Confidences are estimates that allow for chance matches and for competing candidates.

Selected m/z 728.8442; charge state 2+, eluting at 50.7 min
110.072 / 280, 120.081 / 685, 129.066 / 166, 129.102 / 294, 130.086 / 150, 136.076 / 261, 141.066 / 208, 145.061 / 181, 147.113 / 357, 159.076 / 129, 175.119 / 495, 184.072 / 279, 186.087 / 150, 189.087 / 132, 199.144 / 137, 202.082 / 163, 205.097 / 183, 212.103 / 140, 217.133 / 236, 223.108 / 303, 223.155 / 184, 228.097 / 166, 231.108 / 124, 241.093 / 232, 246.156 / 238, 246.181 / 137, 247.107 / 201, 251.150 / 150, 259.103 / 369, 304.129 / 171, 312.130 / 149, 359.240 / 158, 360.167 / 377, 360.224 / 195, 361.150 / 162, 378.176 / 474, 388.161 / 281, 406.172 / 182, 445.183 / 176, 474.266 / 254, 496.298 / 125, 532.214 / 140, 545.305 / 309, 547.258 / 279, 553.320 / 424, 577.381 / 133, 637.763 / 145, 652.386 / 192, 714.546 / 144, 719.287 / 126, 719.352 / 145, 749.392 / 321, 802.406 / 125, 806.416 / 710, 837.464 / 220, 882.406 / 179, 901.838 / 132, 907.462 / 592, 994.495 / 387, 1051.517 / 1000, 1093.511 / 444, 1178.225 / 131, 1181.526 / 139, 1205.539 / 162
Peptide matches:
#1 GSGGFGSTGGFANNVK, 99%
Molecular formula: C62H93N19O22
Theoretical neutral mass: 1455.6743 Da
Precursor error: -0.3 ppm
Share of listed intensity explained: 55%
Cleavages seen: 13 of 15
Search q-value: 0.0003
Stretches of unproven order: G1-S2, G10-F11
Peak labels: imm F 120.081, y1-18 129.102, y1-17 130.086, int(TG-18) 141.066, b2 145.061, y1 147.113, int(TG) 159.076, b3-18 184.072, int(AN) 186.087, int(ST) 189.087, b3 202.082, int(GF) 205.097, a4 231.108, b4-18 241.093, y2 246.181, b4 259.103, y3 360.224, a5 378.176, b5-18 388.161, b5 406.172, b6-18 445.183, y4 474.266, b7-18 532.214, y5 545.305, y7 749.392, y8 806.416, y9 907.462, y10 994.495, y11 1051.517

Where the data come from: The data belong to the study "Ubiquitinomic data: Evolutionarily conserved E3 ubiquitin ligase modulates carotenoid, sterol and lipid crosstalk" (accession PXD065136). Biological source: Phaffia rhodozyma. The study asks how the E3 ubiquitin ligase PTR1 regulates carotenoid, sterol and lipid metabolism in the astaxanthin-producing yeast Xanthophyllomyces dendrorhous. Ubiquitinated peptides from wild-type strain CBS 6938 cells were compared with those from a PTR1-disrupted mutant. The sample: strain: CBS 6938; material: cells; time: 12 h culture; extract: K-ε-GG ubiquitin remnant peptide enrichment. The enzyme used for digestion was trypsin. Spectra from Q Exactive HF-X, fragmentation method HCD.